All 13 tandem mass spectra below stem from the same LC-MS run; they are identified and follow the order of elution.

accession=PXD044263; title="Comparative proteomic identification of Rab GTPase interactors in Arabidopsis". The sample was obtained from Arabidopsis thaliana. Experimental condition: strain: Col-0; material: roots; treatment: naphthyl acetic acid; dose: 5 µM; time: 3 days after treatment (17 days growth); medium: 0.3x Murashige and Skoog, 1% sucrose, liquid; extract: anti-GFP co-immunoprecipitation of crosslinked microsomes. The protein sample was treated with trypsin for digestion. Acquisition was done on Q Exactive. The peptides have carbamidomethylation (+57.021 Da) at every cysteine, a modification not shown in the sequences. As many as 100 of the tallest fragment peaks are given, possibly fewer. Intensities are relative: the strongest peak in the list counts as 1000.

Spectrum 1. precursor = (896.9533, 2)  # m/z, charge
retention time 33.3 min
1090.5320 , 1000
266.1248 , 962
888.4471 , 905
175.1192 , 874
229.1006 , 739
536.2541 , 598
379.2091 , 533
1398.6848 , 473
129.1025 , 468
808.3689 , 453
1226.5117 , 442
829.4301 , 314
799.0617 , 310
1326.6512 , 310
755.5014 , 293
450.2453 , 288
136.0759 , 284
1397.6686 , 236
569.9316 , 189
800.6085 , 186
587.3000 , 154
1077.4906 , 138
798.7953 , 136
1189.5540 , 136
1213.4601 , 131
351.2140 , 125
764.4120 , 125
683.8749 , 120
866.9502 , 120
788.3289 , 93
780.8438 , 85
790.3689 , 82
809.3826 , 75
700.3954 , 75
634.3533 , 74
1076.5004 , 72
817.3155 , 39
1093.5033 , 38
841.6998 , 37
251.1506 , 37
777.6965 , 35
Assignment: AGHLAHLERPCVYNR
Confidence in the match: confident, 99%
Mods: only the fixed ones; Mass error: -1.7 ppm; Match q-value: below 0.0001
Assigned peaks: 136.0759: Y immonium, 175.1192: y1, 251.1506: internal-HL, 266.1248: b3, 351.2140: a4, 379.2091: b4, 450.2453: b5, 587.3000: b6, 700.3954: b7, 808.3689: y6, 829.4301: b8, 888.4471: precursor-NH3(2+), 1076.5004: y8-NH3, 1093.5033: y8, 1326.6512: y10-NH3, 1397.6686: y11-NH3

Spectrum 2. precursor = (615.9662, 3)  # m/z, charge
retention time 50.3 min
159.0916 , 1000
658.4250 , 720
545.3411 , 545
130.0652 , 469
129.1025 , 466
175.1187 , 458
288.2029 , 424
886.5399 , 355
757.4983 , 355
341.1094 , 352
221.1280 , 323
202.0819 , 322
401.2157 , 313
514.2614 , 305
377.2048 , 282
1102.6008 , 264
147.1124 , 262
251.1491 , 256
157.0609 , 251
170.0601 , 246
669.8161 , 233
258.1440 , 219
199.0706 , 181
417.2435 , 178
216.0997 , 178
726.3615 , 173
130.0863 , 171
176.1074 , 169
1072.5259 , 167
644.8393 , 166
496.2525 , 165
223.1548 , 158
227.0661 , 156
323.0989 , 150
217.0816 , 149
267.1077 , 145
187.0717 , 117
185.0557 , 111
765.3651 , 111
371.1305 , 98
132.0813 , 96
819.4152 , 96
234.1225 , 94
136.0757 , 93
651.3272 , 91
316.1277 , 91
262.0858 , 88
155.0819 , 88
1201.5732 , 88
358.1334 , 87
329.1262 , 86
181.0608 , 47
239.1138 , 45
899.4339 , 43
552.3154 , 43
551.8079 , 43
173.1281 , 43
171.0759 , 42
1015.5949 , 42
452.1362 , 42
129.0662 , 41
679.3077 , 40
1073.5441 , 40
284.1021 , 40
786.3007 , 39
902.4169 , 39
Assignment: EDNQAGESEEVIKELR
Confidence in the match: confident, 99%
Mods: none; Mass error: +0.8 ppm; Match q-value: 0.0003; Protein match: SEC12-like protein 2 (STL2P, Q39221); Protein positions: 136-151
Assigned peaks: 175.1187: y1, 217.0816: a2, 227.0661: b2-H2O, 288.2029: y2, 341.1094: b3-H2O, 358.1334: internal-DNQ, 417.2435: y3, 545.3411: y4, 551.8079: y9(2+), 644.8393: y11(2+), 658.4250: y5, 757.4983: y6, 886.5399: y7, 1102.6008: y9

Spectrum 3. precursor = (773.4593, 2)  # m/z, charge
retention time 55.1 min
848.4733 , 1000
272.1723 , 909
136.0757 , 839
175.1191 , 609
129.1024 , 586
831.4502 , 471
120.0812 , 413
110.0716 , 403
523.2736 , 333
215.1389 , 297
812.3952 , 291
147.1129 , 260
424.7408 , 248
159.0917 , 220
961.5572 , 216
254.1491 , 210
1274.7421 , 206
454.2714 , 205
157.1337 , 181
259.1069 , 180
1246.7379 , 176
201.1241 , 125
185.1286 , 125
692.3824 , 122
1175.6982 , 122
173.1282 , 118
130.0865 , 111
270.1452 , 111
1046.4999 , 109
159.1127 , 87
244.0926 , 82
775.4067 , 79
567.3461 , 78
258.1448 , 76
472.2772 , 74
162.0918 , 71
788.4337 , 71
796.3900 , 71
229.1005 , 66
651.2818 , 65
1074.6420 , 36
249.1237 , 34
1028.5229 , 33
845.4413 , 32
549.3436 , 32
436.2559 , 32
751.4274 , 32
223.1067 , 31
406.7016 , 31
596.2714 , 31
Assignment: AISVTIIPPPREPR
Confidence in the match: confident, 99%
Mods: none; Mass error: +0.1 ppm; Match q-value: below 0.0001
Assigned peaks: 157.1337: a2, 173.1282: internal-IS-CO, 175.1191: y1, 185.1286: b2, 201.1241: internal-IS, 215.1389: internal-TI, 254.1491: b3-H2O, 272.1723: y2, 424.7408: y7(2+), 472.2772: b5, 567.3461: b6-H2O, 751.4274: y6, 831.4502: y7-NH3, 848.4733: y7, 961.5572: y8, 1074.6420: y9, 1175.6982: y10, 1274.7421: b12

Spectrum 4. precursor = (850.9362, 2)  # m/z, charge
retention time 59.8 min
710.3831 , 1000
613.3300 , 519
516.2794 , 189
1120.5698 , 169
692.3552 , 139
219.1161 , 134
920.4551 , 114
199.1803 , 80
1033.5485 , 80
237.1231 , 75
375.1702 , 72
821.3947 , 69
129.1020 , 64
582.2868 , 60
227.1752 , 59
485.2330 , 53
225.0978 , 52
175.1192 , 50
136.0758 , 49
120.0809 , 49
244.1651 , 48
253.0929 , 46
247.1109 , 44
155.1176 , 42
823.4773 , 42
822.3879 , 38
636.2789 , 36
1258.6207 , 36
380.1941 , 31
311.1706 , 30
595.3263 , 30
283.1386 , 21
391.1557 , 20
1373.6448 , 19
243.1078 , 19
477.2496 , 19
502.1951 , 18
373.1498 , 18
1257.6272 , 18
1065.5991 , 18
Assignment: M(ox)VQNFELLPPPGQSK
Confidence in the match: confident, 99%
Mods: oxidation on M1; Mass error: -1.5 ppm; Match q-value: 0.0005
Assigned peaks: 120.0809: F immonium, 129.1020: y1-H2O, 199.1803: internal-LL-CO, 219.1161: a2, 227.1752: internal-LL, 243.1078: internal-QN, 247.1109: b2, 283.1386: internal-PGQ, 311.1706: b3-CH4SO, 375.1702: b3, 380.1941: internal-PPGQ, 477.2496: internal-PPPGQ, 516.2794: y5, 595.3263: y6-H2O, 613.3300: y6, 636.2789: b5, 710.3831: y7, 823.4773: y8, 1065.5991: y10

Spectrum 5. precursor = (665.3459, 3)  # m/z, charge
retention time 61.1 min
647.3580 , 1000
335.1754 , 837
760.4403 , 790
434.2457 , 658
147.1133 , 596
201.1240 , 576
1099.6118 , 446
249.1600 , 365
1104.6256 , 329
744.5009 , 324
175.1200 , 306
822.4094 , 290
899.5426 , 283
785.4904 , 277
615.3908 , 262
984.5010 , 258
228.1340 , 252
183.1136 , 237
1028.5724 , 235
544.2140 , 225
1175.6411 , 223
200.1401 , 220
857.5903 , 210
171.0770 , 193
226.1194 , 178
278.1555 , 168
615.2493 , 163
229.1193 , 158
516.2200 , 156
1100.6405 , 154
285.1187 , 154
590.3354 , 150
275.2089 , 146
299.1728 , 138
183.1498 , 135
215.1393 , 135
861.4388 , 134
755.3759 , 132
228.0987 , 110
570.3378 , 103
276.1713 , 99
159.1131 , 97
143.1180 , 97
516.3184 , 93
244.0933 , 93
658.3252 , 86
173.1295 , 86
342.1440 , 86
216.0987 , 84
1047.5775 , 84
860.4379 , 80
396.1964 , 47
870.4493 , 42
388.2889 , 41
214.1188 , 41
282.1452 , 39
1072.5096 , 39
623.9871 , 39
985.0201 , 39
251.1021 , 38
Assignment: FKDSFGHAGSSILGGVVGMK
Confidence in the match: confident, 99%
Mods: none; Mass error: +3.4 ppm; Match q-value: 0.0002
Assigned peaks: 147.1133: y1, 214.1188: internal-GGV, 216.0987: internal-AGS, 228.1340: internal-LGG, 276.1713: b2, 278.1555: y2, 335.1754: y3, 434.2457: y4, 590.3354: y6, 647.3580: y7, 760.4403: y8, 1047.5775: y11, 1104.6256: y12, 1175.6411: y13

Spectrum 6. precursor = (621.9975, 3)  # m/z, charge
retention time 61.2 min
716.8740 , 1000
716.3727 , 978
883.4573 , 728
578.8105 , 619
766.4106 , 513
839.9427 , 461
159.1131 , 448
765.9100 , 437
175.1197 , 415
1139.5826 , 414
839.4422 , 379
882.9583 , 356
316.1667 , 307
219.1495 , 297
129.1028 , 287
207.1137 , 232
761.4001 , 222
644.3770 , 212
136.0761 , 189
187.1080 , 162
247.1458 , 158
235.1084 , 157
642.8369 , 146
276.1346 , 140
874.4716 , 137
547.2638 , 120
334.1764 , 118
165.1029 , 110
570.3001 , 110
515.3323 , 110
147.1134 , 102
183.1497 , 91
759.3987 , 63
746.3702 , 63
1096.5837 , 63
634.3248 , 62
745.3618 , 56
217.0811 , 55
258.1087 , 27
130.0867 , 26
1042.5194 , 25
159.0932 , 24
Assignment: VSFVFQPSGRDELQVR
Confidence in the match: confident, 99%
Mods: none; Mass error: +3.6 ppm; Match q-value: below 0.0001
Assigned peaks: 159.1131: a2, 175.1197: y1, 187.1080: b2, 207.1137: internal-SF-CO, 219.1495: internal-FV-CO, 235.1084: internal-SF, 247.1458: internal-FV, 276.1346: internal-FQ, 316.1667: b3-H2O, 334.1764: b3, 515.3323: y4, 570.3001: y10-NH3(2+), 578.8105: y10(2+), 634.3248: y11-NH3(2+), 642.8369: y11(2+), 644.3770: y5, 716.3727: y12(2+), 716.8740: y12(2+) 13C, 759.3987: y6, 765.9100: y13(2+), 766.4106: y13(2+) 13C, 839.4422: y14(2+), 839.9427: y14(2+) 13C, 882.9583: y15(2+), 883.4573: y15(2+) 13C, 1042.5194: y9-NH3, 1139.5826: y10-NH3

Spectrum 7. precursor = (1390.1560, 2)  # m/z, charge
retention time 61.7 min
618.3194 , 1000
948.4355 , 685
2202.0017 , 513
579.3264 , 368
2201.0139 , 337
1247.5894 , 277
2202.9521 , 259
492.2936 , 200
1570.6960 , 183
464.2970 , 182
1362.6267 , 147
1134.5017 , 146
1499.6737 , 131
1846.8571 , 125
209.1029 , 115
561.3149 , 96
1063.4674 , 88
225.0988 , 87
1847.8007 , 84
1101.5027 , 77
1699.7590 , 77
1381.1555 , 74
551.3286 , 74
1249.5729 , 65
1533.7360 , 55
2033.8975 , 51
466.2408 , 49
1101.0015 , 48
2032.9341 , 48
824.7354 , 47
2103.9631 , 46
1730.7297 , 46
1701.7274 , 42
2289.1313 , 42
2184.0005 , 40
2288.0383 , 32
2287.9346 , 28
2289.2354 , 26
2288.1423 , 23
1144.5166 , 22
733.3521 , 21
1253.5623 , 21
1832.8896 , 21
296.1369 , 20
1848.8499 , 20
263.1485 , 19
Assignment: IGIAHSPAWFEAHDLADSQDGASIDR
Confidence in the match: confident, 99%
Mods: none; Mass error: -0.8 ppm; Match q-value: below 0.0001
Assigned peaks: 209.1029: internal-AH, 225.0988: internal-HS, 296.1369: internal-AHS, 464.2970: a5, 492.2936: b5, 551.3286: a6, 561.3149: b6-H2O, 579.3264: b6, 618.3194: y6, 733.3521: y7, 948.4355: y9, 1063.4674: y10, 1101.0015: y20(2+), 1101.5027: b21-NH3(2+), 1134.5017: y11, 1144.5166: y21(2+), 1247.5894: y12, 1362.6267: y13, 1381.1555: precursor-H2O(2+), 1499.6737: y14, 1570.6960: y15, 1699.7590: y16, 1846.8571: y17, 2032.9341: y18, 2103.9631: y19, 2184.0005: y20-NH3, 2201.0139: y20, 2202.0017: b21-NH3, 2288.0383: y21

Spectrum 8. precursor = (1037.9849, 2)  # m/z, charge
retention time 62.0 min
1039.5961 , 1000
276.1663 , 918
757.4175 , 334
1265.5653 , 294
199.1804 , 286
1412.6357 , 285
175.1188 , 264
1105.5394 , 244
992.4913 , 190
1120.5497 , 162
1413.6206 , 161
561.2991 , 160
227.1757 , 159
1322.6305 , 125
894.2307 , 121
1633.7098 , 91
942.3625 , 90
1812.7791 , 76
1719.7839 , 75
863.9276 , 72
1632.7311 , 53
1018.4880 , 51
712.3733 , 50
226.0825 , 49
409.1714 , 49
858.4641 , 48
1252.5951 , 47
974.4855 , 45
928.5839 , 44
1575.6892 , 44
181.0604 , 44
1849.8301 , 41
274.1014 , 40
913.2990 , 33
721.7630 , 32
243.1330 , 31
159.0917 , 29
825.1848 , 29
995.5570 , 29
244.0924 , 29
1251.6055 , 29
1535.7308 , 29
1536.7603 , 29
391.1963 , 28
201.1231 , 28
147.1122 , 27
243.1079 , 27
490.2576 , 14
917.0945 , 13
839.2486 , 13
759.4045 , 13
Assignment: IIESGYFCSCTPVAVDTR
Confidence in the match: confident, 99%
Mods: only the fixed ones; Mass error: +2.5 ppm; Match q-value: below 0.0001
Assigned peaks: 175.1188: y1, 199.1804: a2, 227.1757: b2, 243.1330: internal-IE, 274.1014: internal-ESG, 276.1663: y2, 391.1963: y3, 490.2576: y4, 561.2991: y5, 757.4175: y7, 858.4641: y8, 1018.4880: y9, 1105.5394: y10, 1265.5653: y11, 1412.6357: y12, 1575.6892: y13, 1632.7311: y14

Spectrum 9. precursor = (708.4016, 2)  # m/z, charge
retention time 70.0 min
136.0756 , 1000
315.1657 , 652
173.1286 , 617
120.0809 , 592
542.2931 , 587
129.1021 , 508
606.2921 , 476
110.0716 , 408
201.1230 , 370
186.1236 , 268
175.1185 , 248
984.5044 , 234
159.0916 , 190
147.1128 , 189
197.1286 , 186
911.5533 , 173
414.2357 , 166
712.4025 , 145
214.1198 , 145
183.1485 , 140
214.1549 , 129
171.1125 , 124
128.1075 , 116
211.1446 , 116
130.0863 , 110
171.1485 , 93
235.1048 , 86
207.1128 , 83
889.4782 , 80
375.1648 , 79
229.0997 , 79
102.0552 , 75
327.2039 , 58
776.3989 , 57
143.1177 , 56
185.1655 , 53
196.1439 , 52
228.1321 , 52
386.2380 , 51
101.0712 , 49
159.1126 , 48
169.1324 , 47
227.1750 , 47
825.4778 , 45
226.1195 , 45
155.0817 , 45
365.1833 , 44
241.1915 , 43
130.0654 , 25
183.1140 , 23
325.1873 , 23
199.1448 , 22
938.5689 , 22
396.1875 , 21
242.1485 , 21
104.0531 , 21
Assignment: SINVLLGLPGSAM(ox)K
Confidence in the match: confident, 99%
Mods: oxidation on M13; Mass error: +2.3 ppm; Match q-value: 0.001
Assigned peaks: 104.0531: M immonium, 129.1021: y1-H2O, 130.0863: y1-NH3, 147.1128: y1, 173.1286: a2, 183.1140: b2-H2O, 201.1230: b2, 315.1657: b3, 325.1873: internal-GLPG, 327.2039: internal-INV, 365.1833: y3, 386.2380: a4, 414.2357: b4, 542.2931: y6-CH4SO, 606.2921: y6, 712.4025: y8-CH4SO, 776.3989: y8, 825.4778: y9-CH4SO, 889.4782: y9, 938.5689: y10-CH4SO

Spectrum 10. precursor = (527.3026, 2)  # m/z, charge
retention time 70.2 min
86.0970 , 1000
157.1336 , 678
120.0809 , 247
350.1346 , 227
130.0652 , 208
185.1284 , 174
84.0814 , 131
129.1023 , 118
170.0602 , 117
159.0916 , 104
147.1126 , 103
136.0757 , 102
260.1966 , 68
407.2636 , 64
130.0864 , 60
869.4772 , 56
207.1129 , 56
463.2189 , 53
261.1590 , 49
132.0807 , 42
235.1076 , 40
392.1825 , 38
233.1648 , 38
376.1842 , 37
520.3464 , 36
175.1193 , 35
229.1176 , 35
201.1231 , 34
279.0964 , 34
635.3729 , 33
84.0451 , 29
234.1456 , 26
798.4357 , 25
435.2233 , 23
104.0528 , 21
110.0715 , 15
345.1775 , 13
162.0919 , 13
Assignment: AIAYDLFLK
Confidence in the match: confident, 99%
Mods: none; Mass error: +0.0 ppm; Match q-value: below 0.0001
Assigned peaks: 84.0814: K-NH3 immonium, 86.0970: L/I immonium, 120.0809: F immonium, 129.1023: y1-H2O, 130.0864: y1-NH3, 136.0757: Y immonium, 147.1126: y1, 157.1336: a2, 185.1284: b2, 201.1231: internal-DL-CO, 207.1129: internal-AY-CO, 229.1176: internal-DL, 233.1648: internal-LF-CO, 235.1076: internal-AY, 260.1966: y2, 261.1590: internal-LF, 279.0964: internal-YD, 350.1346: internal-AYD, 376.1842: internal-DLF, 392.1825: internal-YDL, 407.2636: y3, 463.2189: internal-IAYD, 520.3464: y4, 635.3729: y5, 798.4357: y6, 869.4772: y7

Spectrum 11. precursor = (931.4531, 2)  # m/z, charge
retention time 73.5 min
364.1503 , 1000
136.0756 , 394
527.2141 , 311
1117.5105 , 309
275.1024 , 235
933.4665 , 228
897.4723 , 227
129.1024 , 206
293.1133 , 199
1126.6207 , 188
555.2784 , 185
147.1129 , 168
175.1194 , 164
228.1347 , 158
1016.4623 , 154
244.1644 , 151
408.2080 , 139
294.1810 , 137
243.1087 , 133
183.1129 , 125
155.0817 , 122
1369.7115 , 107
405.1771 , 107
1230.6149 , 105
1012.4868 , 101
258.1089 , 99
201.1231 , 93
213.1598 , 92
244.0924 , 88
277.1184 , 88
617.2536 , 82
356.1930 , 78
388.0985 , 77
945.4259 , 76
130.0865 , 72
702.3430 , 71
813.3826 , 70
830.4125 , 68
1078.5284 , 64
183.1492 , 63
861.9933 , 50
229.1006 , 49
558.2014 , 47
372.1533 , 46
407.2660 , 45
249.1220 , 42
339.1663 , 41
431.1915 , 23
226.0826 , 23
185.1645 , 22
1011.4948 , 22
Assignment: LNQEFITADQFFSSSK
Confidence in the match: confident, 99%
Mods: none; Mass error: +1.2 ppm; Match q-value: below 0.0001
Assigned peaks: 129.1024: y1-H2O, 130.0865: y1-NH3, 147.1129: y1, 228.1347: b2, 339.1663: b3-NH3, 356.1930: b3, 372.1533: internal-NQE, 405.1771: internal-QEF, 408.2080: y4, 555.2784: y5, 702.3430: y6, 813.3826: y7-NH3, 830.4125: y7, 945.4259: y8, 1016.4623: y9, 1117.5105: y10, 1230.6149: y11

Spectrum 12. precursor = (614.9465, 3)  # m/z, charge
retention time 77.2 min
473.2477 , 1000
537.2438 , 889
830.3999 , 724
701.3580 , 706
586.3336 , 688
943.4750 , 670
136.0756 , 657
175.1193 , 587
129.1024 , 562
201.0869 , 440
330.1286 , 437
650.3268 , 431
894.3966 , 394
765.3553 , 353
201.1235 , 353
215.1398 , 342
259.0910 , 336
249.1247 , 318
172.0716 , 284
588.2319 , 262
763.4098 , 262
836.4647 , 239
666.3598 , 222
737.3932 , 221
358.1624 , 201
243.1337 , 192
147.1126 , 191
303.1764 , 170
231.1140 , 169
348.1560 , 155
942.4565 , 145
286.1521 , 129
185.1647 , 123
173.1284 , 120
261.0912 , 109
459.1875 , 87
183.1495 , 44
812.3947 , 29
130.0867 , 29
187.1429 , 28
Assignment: EFAEEMVLEDISM(ox)QR
Confidence in the match: confident, 99%
Mods: oxidation on M13; Mass error: +0.1 ppm; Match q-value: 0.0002; Protein match: V-type proton ATPase subunit D (VHA-D, Q9XGM1); Protein positions: 224-238
Assigned peaks: 175.1193: y1, 249.1247: a2, 286.1521: y2-NH3, 303.1764: y2, 330.1286: internal-AEE, 348.1560: b3, 358.1624: internal-LED, 459.1875: b4-H2O, 473.2477: y4-CH4SO, 537.2438: y4, 586.3336: y5-CH4SO, 588.2319: b5-H2O, 650.3268: y5, 701.3580: y6-CH4SO, 765.3553: y6, 830.3999: y7-CH4SO, 894.3966: y7

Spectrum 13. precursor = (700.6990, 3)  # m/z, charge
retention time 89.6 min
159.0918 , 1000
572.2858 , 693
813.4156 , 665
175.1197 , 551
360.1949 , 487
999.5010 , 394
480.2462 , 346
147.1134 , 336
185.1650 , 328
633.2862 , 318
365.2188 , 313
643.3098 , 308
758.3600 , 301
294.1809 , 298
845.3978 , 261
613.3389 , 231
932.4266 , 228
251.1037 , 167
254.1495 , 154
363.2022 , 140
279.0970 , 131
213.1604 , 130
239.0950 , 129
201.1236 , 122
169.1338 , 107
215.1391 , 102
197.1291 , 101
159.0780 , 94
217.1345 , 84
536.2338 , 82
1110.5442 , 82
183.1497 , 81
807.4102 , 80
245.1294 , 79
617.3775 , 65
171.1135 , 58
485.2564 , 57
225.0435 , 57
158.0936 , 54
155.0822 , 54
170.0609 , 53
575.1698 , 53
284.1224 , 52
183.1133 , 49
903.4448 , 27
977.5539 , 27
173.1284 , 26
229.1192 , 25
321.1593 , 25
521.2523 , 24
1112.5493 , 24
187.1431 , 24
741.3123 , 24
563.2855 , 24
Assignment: IVM(ox)IGTLTGAQWGLYDAFK
Confidence in the match: confident, 99%
Mods: oxidation on M3; Mass error: -0.5 ppm; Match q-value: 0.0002; Protein match: Mitochondrial phosphate carrier protein 3, mitochondrial (MPT3, Q9FMU6); Protein positions: 333-351
Assigned peaks: 147.1134: y1, 159.0780: internal-GT, 159.0918: W immonium, 171.1135: internal-IG, 183.1133: y3(2+), 185.1650: a2, 187.1431: internal-TL-CO, 197.1291: internal-TL-H2O, 213.1604: b2, 215.1391: internal-TL, 251.1037: internal-YD-CO, 279.0970: internal-YD, 294.1809: y2, 360.1949: b3, 365.2188: y3, 480.2462: y4, 613.3389: b6-H2O, 643.3098: y5, 813.4156: y7, 999.5010: y8